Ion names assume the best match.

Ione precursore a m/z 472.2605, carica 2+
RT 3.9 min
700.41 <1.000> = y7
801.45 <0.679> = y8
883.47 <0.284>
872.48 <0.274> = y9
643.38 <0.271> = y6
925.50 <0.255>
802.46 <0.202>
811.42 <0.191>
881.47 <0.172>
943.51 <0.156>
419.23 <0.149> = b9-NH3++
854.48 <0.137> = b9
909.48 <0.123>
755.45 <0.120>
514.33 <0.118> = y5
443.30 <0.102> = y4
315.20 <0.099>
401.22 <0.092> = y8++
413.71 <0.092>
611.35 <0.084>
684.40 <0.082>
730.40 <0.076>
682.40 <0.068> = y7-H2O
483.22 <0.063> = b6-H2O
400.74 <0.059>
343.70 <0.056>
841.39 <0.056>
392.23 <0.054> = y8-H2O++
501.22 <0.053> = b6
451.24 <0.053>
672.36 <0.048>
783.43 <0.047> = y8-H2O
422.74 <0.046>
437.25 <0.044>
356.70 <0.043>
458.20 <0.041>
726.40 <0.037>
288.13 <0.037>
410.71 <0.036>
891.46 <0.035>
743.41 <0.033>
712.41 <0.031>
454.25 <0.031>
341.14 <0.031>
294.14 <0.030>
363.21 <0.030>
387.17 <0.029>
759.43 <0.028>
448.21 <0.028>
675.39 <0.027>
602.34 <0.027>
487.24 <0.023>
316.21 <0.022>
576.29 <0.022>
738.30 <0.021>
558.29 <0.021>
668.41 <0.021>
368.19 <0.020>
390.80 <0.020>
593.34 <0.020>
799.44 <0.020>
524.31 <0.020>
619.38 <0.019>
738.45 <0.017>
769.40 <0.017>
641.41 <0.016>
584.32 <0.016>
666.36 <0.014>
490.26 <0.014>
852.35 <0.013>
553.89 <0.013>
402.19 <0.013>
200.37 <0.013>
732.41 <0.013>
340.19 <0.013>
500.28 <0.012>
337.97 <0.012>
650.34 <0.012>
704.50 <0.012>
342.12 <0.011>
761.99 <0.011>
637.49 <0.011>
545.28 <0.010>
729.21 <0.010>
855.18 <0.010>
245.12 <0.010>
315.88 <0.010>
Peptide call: AATGEAKPKA
P(correct): 0.99
Alternatives: none
Mods: none
Calculated mass: 942.5134 Da
Mass error: -7.4 ppm
Share of listed intensity explained: 48%
Bond coverage: 7 of 9
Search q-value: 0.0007

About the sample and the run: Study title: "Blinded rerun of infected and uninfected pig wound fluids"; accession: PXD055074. The sample material stems from Sus scrofa domesticus. Experimental condition: material: wound fluid from dressing; time: 24 hours post infection (day 1); extract: endogenous peptides (30 kDa filtrate). For digestion, trypsin was used. Instrument: timsTOF HT.